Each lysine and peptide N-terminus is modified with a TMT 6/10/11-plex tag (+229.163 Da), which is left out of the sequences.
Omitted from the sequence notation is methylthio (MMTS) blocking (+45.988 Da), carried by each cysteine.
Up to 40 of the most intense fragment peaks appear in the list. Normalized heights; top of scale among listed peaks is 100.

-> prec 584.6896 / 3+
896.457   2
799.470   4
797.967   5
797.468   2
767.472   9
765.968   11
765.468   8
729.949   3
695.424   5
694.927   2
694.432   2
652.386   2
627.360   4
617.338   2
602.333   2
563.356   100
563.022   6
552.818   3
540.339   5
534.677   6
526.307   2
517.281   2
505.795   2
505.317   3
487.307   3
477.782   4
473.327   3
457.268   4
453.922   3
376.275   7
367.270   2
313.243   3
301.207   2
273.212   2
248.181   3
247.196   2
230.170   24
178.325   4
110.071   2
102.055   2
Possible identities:
1. AM[+15.9949]EIISEKK - probable
Modified residues: oxidation on M2; Calculated monoisotopic mass: 1751.0471 Da; Precursor error: -0.1 ppm; Cleavages seen: 3 of 8; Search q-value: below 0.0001; Residues the ladder does not order: M2-E7
Fragment ions:
| m/z | ion |
|---|---|
| 102.055 | imm(E) |
| 230.170 | cleaved tag |
| 273.212 | a1 |
| 301.207 | b1 |
| 367.270 | y2(2+) |
| 376.275 | y1 |
| 563.356 | prec-64(3+) |

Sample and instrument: Species: Mus musculus. Digestion protease: trypsin. The peptides were measured on Orbitrap Fusion Lumos.